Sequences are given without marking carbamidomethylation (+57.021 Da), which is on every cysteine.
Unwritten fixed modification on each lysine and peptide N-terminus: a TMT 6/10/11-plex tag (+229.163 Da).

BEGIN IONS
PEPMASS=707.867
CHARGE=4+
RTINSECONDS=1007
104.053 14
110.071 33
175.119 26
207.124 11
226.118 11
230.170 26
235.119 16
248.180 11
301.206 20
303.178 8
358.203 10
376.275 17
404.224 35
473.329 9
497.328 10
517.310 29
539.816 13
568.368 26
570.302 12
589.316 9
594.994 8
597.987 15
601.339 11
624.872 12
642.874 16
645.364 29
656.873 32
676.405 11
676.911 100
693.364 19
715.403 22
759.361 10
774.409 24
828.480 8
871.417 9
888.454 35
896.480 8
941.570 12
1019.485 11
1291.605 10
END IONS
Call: APVAM[+15.9949]ILHPHPQGGGTMNEQITQR
Confidence: near certain, 99%
PTMs: oxidation on M5; Elemental formula: C118[13C]4H199N36[15N]O36S2; Bonds covered: 18 of 23; From protein: Alpha/beta fold hydrolase (D0Y83_07465, A0A222EW65); Position in protein: 25-48; Protein's organism: Qipengyuania flava; Measured neutral mass: 2827.439 Da; Order not fixed by the main ion series: P2-V3, P9-H10, P11-Q12
Fragment annotation: imm. M at 104.053, imm. H at 110.071, y1 at 175.119, int HP-CO at 207.124, int PQ at 226.118, whole tag at 230.170, int HP at 235.119, b1 at 301.206, y2 at 303.178, y3 at 404.224, b3 at 497.328, y4 at 517.310, b8 2+ at 539.816, b4 at 568.368, b15 3+ at 570.302, y5 at 645.364, b10 2+ at 656.873, b5 at 715.403, y6 at 774.409, b6 at 828.480, y7-NH3 at 871.417, y7 at 888.454, b16-H2O 2+ at 896.480, b7 at 941.570, y8 at 1019.485, y12 at 1291.605

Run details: The sample originates from Qipengyuania flava. Conditions of this sample: strain: 21-3; genome: CP032228; material: cells; genotype: wild type; medium: 2216E marine broth in artificial seawater. Proteins were digested with trypsin. These are HCD spectra acquired on Q Exactive Plus.